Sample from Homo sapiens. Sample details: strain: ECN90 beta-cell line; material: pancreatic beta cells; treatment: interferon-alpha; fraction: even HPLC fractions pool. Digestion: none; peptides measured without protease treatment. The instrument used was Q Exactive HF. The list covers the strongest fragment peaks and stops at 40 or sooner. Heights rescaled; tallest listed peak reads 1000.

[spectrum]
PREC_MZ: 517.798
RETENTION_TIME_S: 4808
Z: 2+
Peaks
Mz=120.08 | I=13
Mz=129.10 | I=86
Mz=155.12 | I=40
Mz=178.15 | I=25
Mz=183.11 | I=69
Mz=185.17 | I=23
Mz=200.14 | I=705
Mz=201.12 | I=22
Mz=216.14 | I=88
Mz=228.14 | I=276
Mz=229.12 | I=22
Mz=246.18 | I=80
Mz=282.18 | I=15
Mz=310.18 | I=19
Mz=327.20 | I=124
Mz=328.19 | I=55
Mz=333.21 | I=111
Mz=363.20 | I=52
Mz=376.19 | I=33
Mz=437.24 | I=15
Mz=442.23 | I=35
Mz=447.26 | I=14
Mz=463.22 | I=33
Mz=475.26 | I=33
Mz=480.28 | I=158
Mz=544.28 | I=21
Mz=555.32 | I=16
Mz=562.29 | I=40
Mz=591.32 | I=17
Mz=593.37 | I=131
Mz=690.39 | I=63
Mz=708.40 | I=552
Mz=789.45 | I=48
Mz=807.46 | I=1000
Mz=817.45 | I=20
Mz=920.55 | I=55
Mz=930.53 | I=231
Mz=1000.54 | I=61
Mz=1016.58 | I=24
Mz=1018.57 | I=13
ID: NLVDIFSKV, 99%
PTMs: none; Calculated monoisotopic mass: 1033.5808 Da; Intensity explained: 84%; Cleavages seen: 7 of 8; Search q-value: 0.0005; Precursor neutral mass: 1033.581 Da; Residues whose order the peaks leave open: K8-V9
Identified fragments: 246.18 -> y2, 333.21 -> y3, 480.28 -> y4, 593.37 -> y5, 708.40 -> y6, 807.46 -> y7, 920.55 -> y8, 228.14 -> b2, 327.20 -> b3, 442.23 -> b4, 555.32 -> b5, 690.39 -> y6-H2O, 789.45 -> y7-H2O, 310.18 -> b3-NH3, 200.14 -> a2, 201.12 -> internal DI-CO, 216.14 -> internal SK, 229.12 -> internal DI, 328.19 -> internal LVD, 363.20 -> internal FSK, 376.19 -> internal DIF, 463.22 -> internal DIFS, 475.26 -> internal VDIF, 120.08 -> immonium F